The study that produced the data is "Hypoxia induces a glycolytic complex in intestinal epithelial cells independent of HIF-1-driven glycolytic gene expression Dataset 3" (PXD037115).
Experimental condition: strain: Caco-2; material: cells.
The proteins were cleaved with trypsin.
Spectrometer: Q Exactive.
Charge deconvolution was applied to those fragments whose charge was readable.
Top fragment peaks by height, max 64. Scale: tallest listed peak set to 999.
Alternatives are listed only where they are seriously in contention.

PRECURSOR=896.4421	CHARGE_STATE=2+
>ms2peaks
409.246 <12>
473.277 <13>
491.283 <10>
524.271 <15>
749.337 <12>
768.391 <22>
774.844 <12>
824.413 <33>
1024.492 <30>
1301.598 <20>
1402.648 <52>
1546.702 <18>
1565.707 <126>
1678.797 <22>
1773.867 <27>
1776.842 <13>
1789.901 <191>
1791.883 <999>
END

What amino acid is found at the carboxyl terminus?
Residue: lysine (K).

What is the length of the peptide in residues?
Length: 15 residues.

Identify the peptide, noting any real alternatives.
LIYTNYEAGKDDYVK
Est. probability: 99%

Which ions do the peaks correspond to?
- 1791.883: precursor
- 1565.707: y13
- 1402.648: y12
- 824.413: y7
- 1024.492: y9
- 1678.797: y14
- 768.391: b6
- 1301.598: y11
- 1546.702: b13
- 524.271: y4
- 473.277: b4-18
- 409.246: y3
- 774.844: y13-17^2+
- 491.283: b4

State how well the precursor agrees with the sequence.
The expected m/z is 896.4436, making the error -1.7 ppm.

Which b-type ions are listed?
b4, b6 and b13.

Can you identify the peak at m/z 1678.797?
Ion: y14. m/z: 1678.797. Corresponds to the last 14 residues (IYTNYEAGKDDYVK), charge 1+.

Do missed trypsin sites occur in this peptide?
1, namely after K10.